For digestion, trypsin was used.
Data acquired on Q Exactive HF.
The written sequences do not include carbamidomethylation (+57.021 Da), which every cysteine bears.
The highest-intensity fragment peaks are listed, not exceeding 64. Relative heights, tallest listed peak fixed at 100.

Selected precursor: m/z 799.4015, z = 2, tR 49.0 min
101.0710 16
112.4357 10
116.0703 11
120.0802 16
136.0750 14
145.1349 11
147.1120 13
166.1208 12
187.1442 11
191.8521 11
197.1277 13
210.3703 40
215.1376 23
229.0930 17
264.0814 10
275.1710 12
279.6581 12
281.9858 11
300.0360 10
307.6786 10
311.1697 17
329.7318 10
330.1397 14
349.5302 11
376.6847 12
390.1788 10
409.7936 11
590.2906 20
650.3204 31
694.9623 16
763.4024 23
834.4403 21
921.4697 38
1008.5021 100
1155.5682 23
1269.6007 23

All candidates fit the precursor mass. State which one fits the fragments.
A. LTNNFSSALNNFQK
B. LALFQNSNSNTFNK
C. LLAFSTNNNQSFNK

It is A, LTNNFSSALNNFQK. Matched ions (b and y): 11 for A, 1 for B and 1 for C.

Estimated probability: 99%
Peak assignments:
147.1120	y1
275.1710	y2
650.3204	y5
763.4024	y6
834.4403	y7
921.4697	y8
1008.5021	y9
1155.5682	y10
1269.6007	y11
215.1376	b2
590.2906	b5
197.1277	b2-18
311.1697	b3-18
187.1442	a2
229.0930	internal NN
330.1397	internal TNN
101.0710	immonium Q
120.0802	immonium F